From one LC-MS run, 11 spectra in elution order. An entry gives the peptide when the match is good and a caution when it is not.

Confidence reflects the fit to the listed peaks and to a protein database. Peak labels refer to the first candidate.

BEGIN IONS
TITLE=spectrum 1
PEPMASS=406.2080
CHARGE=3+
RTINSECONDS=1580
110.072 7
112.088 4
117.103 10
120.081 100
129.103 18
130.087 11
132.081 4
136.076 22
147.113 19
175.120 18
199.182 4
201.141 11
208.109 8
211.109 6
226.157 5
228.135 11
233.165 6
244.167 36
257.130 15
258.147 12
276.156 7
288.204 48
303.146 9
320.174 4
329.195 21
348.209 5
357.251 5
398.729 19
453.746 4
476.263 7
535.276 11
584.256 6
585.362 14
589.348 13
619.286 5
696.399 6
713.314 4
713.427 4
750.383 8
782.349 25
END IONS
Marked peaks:
175.12	y(1) +R
288.20	y(2) +I
750.38	y(6)
453.75	y(7)^2 +R
535.28	y(8)^2 +Y
112.09	Imm-R-NH3
120.08	Imm-F
136.08	Imm-Y
Leading candidate: FYRPSYDIR (0.99)
Modifications: none

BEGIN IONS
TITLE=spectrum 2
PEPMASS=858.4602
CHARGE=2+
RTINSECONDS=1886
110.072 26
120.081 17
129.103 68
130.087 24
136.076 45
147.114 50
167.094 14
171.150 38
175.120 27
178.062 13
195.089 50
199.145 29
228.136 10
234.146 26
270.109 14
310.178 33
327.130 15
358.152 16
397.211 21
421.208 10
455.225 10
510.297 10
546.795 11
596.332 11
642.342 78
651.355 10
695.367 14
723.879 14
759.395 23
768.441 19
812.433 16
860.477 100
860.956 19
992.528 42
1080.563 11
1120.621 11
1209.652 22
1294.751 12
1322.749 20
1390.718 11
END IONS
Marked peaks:
147.11	y(1) +K
310.18	y(2) +Y
651.36	y(5) +NVQ
992.53	y(8) +PMI
1120.62	y(9) +K
695.37	y(12)^2 +PGD
723.88	y(13)^2 +G
759.40	y(14)^2 +A
199.15	b(2) +VV
129.10	y(1)-H2O
130.09	y(1)-NH3
421.21	y(3)-NH3
171.15	a(2)
228.14	VAG internal
270.11	PGD internal
327.13	GPGD internal
136.08	Imm-Y
Leading candidate: VVAGPGDKPMINVQYK (0.99)
Modifications: none

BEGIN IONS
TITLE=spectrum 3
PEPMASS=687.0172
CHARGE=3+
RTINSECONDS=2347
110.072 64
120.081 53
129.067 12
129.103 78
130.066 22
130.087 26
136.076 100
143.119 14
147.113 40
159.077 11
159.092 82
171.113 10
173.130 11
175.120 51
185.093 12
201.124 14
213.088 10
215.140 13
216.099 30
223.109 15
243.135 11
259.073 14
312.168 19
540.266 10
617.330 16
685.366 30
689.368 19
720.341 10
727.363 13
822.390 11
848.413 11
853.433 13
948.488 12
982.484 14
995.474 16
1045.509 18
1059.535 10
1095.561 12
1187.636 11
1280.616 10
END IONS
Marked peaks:
175.12	y(1) +R
617.33	y(5)
1059.54	y(9)
1187.64	y(10) +K
727.36	y(12)^2 +HE
948.49	y(16)^2
982.48	b(8)-H2O
223.11	a(2)
110.07	Imm-H
136.08	Imm-Y
Leading candidate: YSLELHEKEEIAEEIAR (0.90)
Modifications: none

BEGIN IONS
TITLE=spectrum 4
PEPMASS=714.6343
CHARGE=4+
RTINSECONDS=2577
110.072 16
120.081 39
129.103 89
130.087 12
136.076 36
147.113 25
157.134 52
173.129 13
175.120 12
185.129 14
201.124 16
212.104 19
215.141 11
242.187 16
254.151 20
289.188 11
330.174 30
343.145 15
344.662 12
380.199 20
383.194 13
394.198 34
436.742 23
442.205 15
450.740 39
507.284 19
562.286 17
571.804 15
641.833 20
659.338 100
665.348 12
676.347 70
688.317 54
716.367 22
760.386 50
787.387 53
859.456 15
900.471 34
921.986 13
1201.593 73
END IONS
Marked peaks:
147.11	y(1) +K
289.19	y(3) +AA
562.29	y(6) +GSE
659.34	y(7) +P
330.17	y(7)^2
760.39	y(8) +T
859.46	y(9) +V
1201.59	y(12) +PNM
665.35	y(13)^2 +K
921.99	y(18)^2
185.13	b(2) +AL
688.32	b(6)
344.66	b(6)^2
787.39	b(7) +V
394.20	b(7)^2
900.47	b(8) +L
450.74	b(8)^2
507.28	b(9)^2 +L
571.80	b(10)^2 +E
129.10	y(1)-H2O
130.09	y(1)-NH3
201.12	y(2)-NH3
641.83	b(12)-H2O^2
157.13	a(2)
212.10	PN internal
215.14	TL internal
242.19	LK internal
343.15	PNM internal
110.07	Imm-H
Leading candidate: ALNDHHVLLEGTLLKPNMVTPGSEAAK (0.99)
Modifications: none

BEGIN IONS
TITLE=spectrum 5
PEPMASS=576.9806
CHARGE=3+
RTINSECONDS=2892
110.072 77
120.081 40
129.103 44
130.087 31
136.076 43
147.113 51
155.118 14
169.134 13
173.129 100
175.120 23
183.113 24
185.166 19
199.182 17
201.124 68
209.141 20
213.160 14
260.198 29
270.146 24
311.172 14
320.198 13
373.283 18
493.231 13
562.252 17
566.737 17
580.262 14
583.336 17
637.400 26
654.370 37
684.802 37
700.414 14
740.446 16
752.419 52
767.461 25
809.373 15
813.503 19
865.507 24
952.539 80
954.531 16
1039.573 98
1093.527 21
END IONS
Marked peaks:
147.11	y(1) +K
809.37	y(6)
1093.53	y(10)
311.17	b(3) +NPV
129.10	y(1)-H2O
130.09	y(1)-NH3
120.08	Imm-F
Leading candidate: NPVIIVGAGVFDREDK (0.90)
Modifications: none
Probable second peptide in the scan: ISSLDTYILK [z=2] - b(2) 201.12, y(2) 260.20, y(3) 373.28, y(6) 752.42, y(7) 865.51, y(8) 952.54, y(9) 1039.57

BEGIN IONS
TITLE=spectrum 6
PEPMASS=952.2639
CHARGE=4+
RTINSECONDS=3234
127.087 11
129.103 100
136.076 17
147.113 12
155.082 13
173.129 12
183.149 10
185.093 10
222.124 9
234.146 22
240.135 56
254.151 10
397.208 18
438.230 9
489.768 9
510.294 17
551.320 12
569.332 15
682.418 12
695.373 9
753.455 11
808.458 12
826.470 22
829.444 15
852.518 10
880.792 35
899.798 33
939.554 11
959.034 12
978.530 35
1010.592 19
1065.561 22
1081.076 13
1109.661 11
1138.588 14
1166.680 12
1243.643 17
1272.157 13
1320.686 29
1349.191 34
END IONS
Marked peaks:
147.11	y(1) +K
234.15	y(2) +S
397.21	y(3) +Y
510.29	y(4) +L
978.53	y(9)
489.77	y(9)^2
1065.56	y(10) +S
959.03	y(18)^2
129.10	y(1)-H2O
240.14	b(2)-H2O
254.15	VGP internal
136.08	Imm-Y
Leading candidate: EKPSIGSIIAVGPGPIDEEGNRKPLSVSPGNTVLYSK (0.60)

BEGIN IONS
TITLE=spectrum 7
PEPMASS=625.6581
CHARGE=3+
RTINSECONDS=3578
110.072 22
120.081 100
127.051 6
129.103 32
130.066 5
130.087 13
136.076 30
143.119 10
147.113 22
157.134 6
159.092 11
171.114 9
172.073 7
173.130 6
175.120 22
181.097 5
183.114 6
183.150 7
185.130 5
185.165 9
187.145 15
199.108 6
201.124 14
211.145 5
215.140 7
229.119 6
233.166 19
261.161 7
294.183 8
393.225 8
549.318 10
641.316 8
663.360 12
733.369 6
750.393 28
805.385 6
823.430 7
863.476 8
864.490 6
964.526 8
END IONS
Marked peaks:
175.12	y(1) +R
393.23	y(3) +FA
549.32	y(5) +GV
663.36	y(6) +N
750.39	y(7) +S
863.48	y(8) +L
964.53	y(9) +T
172.07	b(2) +GN
733.37	y(7)-NH3
641.32	PTVEVD internal
120.08	Imm-F
Leading candidate: GNPTVEVDVTLSNGVFAR (0.90)
Modifications: none

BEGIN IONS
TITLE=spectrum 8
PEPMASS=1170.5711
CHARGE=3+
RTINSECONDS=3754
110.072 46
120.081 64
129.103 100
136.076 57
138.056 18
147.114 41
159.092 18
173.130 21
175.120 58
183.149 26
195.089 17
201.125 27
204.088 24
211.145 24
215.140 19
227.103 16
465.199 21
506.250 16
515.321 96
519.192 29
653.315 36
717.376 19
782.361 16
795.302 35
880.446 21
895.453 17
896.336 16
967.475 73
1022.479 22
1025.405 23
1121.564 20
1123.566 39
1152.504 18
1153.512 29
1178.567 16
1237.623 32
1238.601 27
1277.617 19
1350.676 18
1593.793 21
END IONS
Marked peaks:
147.11	y(1) +K
515.32	y(5)
717.38	y(7) +SD
880.45	y(8) +Y
967.48	y(9) +S
1123.57	y(11) +GV
1237.62	y(12) +N
1350.68	y(13) +L
1593.79	y(16) +GGE
1022.48	b(9)
1121.56	b(10) +V
1178.57	b(11) +G
1277.62	b(12) +V
129.10	y(1)-H2O
201.13	y(4)-NH3^2
120.08	Imm-F
136.08	Imm-Y
Leading candidate: AESKYSVEQVGVTVEFYGGELNGVSYSDPATVK (0.90)
Modifications: none

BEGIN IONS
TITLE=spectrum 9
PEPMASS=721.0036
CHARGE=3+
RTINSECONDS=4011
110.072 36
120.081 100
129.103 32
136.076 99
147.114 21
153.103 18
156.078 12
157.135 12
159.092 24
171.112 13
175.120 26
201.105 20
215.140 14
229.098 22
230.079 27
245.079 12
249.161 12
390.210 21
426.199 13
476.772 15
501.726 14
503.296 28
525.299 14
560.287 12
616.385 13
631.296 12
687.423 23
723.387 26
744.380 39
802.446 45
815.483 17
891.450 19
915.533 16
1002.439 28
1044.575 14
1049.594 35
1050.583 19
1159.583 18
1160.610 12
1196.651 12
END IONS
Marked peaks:
147.11	y(1) +K
1002.44	y(9)
501.73	y(9)^2
230.08	b(2) +DN
129.10	y(1)-H2O
426.20	b(4)-H2O
159.09	Imm-W
Leading candidate: DNLTLWTSDLPEDAEDAQK (0.60)

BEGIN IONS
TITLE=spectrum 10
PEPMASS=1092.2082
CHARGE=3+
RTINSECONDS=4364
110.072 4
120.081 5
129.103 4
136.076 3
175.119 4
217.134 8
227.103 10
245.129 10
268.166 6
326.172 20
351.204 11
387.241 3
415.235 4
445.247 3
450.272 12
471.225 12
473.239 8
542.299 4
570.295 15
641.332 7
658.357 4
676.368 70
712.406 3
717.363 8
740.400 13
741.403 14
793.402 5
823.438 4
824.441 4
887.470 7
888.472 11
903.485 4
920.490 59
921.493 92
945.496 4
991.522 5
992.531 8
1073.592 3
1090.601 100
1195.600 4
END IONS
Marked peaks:
175.12	y(1) +R
1195.60	y(11)
793.40	y(15)^2
110.07	Imm-H
120.08	Imm-F
136.08	Imm-Y
Leading candidate: GERDGNEYLINLIDSPGHVDFSSEVTAALR (0.60)

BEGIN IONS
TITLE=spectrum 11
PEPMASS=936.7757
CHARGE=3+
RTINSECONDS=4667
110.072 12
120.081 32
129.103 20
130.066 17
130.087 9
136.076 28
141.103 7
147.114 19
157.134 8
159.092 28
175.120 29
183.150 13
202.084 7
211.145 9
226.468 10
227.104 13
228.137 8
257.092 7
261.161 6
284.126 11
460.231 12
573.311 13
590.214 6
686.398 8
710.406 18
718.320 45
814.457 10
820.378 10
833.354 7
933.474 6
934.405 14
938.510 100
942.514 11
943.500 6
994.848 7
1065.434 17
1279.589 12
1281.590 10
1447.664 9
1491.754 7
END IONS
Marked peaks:
175.12	y(1) +R
718.32	y(6)
833.35	y(7) +D
934.41	y(8) +T
1065.43	y(9) +M
1279.59	y(11) +TI
1447.66	y(13) +PA
820.38	b(7)
933.47	b(8) +L
590.21	b(5)-H2O
136.08	Imm-Y
Leading candidate: EEGYEVILINSNPATIMTDPEMADR (0.90)
Modifications: none

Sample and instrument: Proteolysis: trypsin. Note that fragmentation was by HCD.